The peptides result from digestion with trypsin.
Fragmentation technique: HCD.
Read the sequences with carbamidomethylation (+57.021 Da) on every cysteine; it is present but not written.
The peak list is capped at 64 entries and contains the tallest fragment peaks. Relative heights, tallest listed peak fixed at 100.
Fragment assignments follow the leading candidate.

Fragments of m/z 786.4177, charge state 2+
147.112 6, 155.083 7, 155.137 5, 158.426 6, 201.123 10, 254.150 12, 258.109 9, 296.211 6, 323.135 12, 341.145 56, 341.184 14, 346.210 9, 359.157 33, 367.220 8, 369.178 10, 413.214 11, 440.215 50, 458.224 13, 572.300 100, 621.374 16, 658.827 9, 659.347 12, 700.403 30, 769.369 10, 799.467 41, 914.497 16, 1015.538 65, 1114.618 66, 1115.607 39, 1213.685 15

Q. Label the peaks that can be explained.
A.
- y1 +K, 147.112
- y4 +AGA, 346.210
- y6 +PE, 572.300
- y7 +K, 700.403
- y8 +V, 799.467
- y9 +D, 914.497
- y10 +T, 1015.538
- y11 +V, 1114.618
- y12 +V, 1213.685
- b3 +ADA, 258.109
- b4 +T, 359.157
- b5 +V, 458.224
- y2-NH3, 201.123
- b4-H2O, 341.145
- b5-H2O, 440.215

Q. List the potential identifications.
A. ADATVVTDVKPEAGAK
Assignment confidence: firm, 99%